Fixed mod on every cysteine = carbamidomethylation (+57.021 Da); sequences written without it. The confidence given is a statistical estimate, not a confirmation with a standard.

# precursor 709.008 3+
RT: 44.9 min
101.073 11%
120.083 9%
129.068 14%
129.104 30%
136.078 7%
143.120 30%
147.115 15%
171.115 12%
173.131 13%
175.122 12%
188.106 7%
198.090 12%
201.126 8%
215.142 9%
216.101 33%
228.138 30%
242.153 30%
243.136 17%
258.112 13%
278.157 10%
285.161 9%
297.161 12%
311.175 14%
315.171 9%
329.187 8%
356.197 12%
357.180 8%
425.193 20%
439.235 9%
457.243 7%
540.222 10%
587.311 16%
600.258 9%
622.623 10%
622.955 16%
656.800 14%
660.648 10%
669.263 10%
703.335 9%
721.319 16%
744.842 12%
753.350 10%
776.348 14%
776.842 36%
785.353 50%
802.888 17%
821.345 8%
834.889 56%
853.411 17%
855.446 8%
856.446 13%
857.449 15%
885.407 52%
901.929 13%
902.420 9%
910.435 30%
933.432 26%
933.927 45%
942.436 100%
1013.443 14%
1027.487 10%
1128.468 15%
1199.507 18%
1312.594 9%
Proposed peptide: AGINTVQELADKSEEDM[Oxidation]MK
P(correct): 90%
Alternative assignments: AGINTVQELADKSEEDMM[Oxidation]K (confidence 5%)
Localization is not certain.
Calculated monoisotopic mass: 2123.9715 Da
Explained intensity: 87%
Cleavages seen: 16 of 18
Protein's organism: Brochothrix thermosphacta
Precursor neutral mass: 2124.002 Da
Order taken from the database: K12-E14
Annotated peaks, taking the likeliest candidate: 942.436 y16++ | 834.889 y14++ | 885.407 y15++ | 785.353 y13++ | 933.927 y16-NH3++ | 776.842 y13-NH3++ | 216.101 internal-NT | 129.104 y1-H2O | 910.435 y16-CH4SO++ | 242.153 b3 | 143.120 internal-GI-CO | 228.138 internal-IN | 933.432 y16-H2O++ | 425.193 y3 | 1199.507 y10 | 853.411 y15-CH4SO++ | 243.136 internal-EL | 802.888 y14-CH4SO++ | 721.319 y12++ | 1128.468 y9 | 147.115 y1 | 656.800 y11++ | 311.175 internal-INT-H2O | 776.348 y13-H2O++ | 129.068 b2 | 1013.443 y8 | 258.112 internal-QE | 173.131 internal-TV-CO | 297.161 internal-NTV-H2O | 171.115 internal-GI | 356.197 b4 | 198.090 internal-NT-H2O | 101.073 a2 | 278.157 y2 | 540.222 y4 | 753.350 y13-CH4SO++ | 1027.487 y18++ | 669.263 y5 | 1312.594 y11 | 703.335 precursor-NH3+++ | 285.161 internal-GIN | 600.258 y10++ | 315.171 internal-NTV | 215.142 internal-EL-CO | 439.235 b5-H2O | 329.187 internal-INT | 201.126 internal-TV | 357.180 internal-VQE | 821.345 y7-CH4SO | 457.243 b5 | 188.106 internal-NT-CO

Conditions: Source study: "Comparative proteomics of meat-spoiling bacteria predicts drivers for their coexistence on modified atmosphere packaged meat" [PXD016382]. Sample conditions: material: bacterial cells; medium: meat simulation medium; time: exponential growth phase. Proteins were subjected to digestion with trypsin. Fragmentation was carried out by HCD, with Q Exactive HF-X as the instrument.